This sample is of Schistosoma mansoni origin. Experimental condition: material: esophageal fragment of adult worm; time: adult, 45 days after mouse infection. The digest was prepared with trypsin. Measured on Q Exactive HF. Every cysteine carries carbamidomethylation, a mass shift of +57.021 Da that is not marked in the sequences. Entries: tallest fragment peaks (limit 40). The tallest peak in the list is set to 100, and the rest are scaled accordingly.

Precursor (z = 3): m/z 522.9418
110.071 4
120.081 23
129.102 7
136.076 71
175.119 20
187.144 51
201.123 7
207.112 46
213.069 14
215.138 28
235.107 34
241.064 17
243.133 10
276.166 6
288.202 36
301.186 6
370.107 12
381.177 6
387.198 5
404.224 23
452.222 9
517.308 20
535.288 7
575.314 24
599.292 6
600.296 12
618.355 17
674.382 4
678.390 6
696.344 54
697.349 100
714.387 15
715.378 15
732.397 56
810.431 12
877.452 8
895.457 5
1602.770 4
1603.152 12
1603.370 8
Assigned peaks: y1 (175.12), y2 (276.17), y3 (404.22), y4 (517.31), y5 (618.36), y6 (732.40), y7 (895.46), b2 (215.14), y3-NH3 (387.20), y6-H2O (714.39), y6-NH3 (715.38), y7-H2O (877.45), a2 (187.14), LE internal (243.13), immonium Y (136.08)
Call: TLLENTYNTLQTR [99%]
Mods: none; Elemental formula: C67H111N19O24; Monoisotopic mass: 1565.8049 Da; Mass error: -0.9 ppm; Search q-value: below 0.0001; Source protein: Putative alpha-actinin (A0A3Q0KE94); Position in protein: 337-349; Species: Schistosoma mansoni; Neutral mass: 1565.804 Da